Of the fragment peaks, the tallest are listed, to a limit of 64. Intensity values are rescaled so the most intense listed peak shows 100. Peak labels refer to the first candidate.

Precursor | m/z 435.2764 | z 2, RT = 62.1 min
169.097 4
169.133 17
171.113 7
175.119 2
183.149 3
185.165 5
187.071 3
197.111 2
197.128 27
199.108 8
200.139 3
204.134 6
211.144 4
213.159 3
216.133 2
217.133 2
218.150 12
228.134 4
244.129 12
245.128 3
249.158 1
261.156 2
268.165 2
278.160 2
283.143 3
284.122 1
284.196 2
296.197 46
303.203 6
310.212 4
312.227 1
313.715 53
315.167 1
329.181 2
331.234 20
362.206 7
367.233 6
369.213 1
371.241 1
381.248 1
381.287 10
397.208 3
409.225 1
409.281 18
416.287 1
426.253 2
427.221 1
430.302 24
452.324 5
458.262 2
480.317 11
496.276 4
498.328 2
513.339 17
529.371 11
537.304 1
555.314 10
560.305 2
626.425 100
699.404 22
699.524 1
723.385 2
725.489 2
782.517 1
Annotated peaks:
  218.150 y2
  331.234 y3
  430.302 y4
  529.371 y5
  626.425 y6
  313.715 y6^2+
  725.489 y7
  782.517 y8
  244.129 b3
  200.139 y2-H2O
  216.133 a3
  169.133 int VP-CO
  185.165 int VI-CO
  197.128 int VP
  213.159 int VI
  284.196 int VIA
  296.197 int VPV
  312.227 int VVI
  409.281 int PVVI
  480.317 int PVVIA
Possible sequences: {"SGVPVVIAK": "high"}
Modifications: none | Monoisotopic mass: 868.5382 Da | Matched intensity: 68% | Backbone bonds with an ion: 7 of 8 | Protein: 3-isopropylmalate dehydratase small subunit (leuD, O67399) | Taxon: Aquifex aeolicus | Measured neutral mass: 868.538 Da

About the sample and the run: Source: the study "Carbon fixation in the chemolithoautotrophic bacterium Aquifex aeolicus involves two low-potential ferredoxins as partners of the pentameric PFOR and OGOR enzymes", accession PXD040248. Species of origin: Aquifex aeolicus. Conditions of this sample: strain: VF5; material: cells; medium: SME mineral medium with thiosulfate under H2/CO2; time: late exponential phase; extract: total protein extract (5% SDS), S-Trap digestion. The protein sample was treated with trypsin for digestion. Fragmentation was carried out by HCD, with Q Exactive as the instrument.